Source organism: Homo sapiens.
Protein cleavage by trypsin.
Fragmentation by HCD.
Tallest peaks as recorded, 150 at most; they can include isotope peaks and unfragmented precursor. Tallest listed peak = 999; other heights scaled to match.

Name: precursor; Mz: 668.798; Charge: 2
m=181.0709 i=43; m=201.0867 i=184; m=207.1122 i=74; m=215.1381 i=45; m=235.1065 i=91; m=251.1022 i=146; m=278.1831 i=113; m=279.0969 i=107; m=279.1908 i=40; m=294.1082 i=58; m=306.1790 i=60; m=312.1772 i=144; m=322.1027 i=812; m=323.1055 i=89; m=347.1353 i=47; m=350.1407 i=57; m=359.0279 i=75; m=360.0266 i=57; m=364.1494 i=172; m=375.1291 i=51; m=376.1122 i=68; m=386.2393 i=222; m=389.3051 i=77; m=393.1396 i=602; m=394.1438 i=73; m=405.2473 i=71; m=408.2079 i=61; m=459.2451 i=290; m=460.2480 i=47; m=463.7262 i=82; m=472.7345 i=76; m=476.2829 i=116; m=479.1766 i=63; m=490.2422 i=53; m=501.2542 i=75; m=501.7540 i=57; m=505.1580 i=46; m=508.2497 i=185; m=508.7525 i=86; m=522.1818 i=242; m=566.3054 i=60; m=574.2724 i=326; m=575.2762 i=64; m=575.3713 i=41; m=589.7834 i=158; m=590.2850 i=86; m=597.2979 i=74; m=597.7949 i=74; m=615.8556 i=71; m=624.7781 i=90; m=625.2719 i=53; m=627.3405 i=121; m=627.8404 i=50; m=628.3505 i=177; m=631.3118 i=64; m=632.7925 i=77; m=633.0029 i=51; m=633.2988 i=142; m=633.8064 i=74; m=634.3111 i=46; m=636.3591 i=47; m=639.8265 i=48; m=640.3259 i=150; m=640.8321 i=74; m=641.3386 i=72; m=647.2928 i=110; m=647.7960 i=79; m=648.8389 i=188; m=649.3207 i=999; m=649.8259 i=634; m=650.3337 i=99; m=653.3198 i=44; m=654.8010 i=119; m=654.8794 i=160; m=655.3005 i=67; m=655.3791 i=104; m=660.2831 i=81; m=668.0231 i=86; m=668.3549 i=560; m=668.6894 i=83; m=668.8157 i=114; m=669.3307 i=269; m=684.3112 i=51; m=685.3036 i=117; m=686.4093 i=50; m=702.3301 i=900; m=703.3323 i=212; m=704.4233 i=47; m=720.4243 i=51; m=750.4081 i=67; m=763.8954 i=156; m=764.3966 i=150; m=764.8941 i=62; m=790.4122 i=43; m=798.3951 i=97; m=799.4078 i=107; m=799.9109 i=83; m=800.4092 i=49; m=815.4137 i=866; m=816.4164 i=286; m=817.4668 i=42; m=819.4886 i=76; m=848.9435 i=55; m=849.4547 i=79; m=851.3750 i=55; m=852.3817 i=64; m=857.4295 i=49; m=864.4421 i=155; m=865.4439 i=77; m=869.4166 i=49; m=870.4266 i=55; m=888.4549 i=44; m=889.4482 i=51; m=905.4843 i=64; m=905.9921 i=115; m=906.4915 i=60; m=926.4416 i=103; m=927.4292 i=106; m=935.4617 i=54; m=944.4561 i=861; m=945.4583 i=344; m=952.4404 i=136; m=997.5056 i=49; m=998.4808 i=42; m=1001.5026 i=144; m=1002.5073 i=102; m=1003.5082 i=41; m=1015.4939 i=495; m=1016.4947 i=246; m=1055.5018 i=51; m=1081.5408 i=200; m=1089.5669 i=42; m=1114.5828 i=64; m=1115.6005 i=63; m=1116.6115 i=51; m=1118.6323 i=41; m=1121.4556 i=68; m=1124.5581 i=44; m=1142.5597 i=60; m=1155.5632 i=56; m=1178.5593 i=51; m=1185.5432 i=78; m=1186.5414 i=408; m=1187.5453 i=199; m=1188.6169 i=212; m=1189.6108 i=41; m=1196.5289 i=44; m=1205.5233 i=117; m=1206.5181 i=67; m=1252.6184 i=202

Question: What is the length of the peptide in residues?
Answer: 10 residues long.

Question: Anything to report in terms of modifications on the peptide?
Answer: Modified: yes (carbamylation on the N-terminus).

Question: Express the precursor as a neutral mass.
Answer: Using (m/z − 1.00728) × 2, the mass is 1335.581 Da.

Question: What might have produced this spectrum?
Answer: [+43.0058]-DYAEIQDFHR
Confidence: near certain

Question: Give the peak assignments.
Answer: 201.09 int(AE), 207.11 int(YA-CO), 235.11 int(YA), 294.11 a2, 312.18 y2, 322.10 b2, 323.11 b2 M+1, 364.15 int(YAE), 375.13 b3-H2O, 393.14 b3, 394.14 b3 M+1, 408.21 y6++, 459.25 y3, 460.25 y3 M+1, 463.73 y7-H2O++, 472.73 y7++, 508.25 y8++, 508.75 y8++ M+1, 522.18 b4, 574.27 y4, 575.28 y4 M+1, 589.78 y9++, 590.29 y9++ M+1, 660.28 p-NH3++, 685.30 y5-NH3, 702.33 y5, 703.33 y5 M+1, 798.40 y6-NH3, 815.41 y6, 816.42 y6 M+1, 926.44 y7-H2O, 927.43 y7-NH3, 944.46 y7, 945.46 y7 M+1, 1015.49 y8, 1016.49 y8 M+1, 1178.56 y9

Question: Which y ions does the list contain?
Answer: y2, y3, y4, y5, y6, y7, y8 and y9.

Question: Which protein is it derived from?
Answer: Partitioning defective 3 homolog (PARD3, Q8TEW0), residues 1079 to 1088.

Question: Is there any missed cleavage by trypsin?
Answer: No missed sites.